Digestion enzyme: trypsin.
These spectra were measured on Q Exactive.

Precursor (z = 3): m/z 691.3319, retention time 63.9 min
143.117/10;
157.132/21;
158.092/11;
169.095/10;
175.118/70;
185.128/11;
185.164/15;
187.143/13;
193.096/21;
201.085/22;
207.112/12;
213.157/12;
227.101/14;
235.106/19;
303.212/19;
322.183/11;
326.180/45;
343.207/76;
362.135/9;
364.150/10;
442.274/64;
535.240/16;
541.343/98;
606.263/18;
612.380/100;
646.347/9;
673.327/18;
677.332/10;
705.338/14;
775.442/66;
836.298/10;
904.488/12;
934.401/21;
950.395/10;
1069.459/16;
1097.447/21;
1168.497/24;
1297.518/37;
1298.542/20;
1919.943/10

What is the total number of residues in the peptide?
Number of residues: 19.

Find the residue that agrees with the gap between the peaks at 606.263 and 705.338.
The two peaks differ by 99.075; this matches valine (V), residue mass 99.068.

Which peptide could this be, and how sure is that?
FTGYHVDGGYAEYAVVPAR
P(correct): 0.99
Also possible: none

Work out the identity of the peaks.
175.118: y1
343.207: y3
442.274: y4
541.343: y5
612.380: y6
775.442: y7
904.488: y8
606.263: b5
705.338: b6
934.401: b9
1168.497: b11
158.092: y1-NH3
326.180: y3-NH3
169.095: internal PA
201.085: internal AE
207.112: internal YA-CO
235.106: internal YA
364.150: internal YAE

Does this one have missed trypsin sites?
Zero missed sites.

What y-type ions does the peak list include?
y1, y3, y4, y5, y6, y7 and y8.

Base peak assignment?
What appears at m/z 612.380 is y6, namely the last 6 residues (AVVPAR), charge 1+.

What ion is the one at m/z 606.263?
m/z 606.263 is labelled b5, which refers to the first 5 residues (FTGYH), charge 1+.